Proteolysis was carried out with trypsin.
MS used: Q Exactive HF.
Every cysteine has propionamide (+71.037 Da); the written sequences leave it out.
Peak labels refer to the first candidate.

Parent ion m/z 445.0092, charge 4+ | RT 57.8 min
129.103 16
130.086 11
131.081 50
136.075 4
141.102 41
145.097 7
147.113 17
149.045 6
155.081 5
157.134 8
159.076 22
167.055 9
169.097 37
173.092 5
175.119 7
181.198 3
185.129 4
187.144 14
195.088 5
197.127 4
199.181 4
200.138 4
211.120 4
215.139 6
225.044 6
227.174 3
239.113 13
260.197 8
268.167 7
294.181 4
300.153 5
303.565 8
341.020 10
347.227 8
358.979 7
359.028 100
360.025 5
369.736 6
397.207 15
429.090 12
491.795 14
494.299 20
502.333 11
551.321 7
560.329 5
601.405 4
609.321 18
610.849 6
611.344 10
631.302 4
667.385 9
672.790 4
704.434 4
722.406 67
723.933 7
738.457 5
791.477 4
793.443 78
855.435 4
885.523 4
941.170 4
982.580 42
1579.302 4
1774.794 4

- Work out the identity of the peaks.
  a2 at 131.081 | y8 at 982.580 | b2 at 159.076 | y8^2+ at 491.795 | y4 at 502.333 | y11^2+ at 667.385 | y12^2+ at 723.933 | y1 at 175.119 | y9-H2O^2+ at 551.321 | y10^2+ at 610.849 | y6^2+ at 369.736 | y6 at 738.457 | y9^2+ at 560.329 | y7 at 885.523 | y5 at 601.405

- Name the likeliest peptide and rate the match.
  SAATLITHPFHVITLR, 99%

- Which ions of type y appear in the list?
  y1, y4, y5, y6, y7, y8, y9, y10, y11 and y12.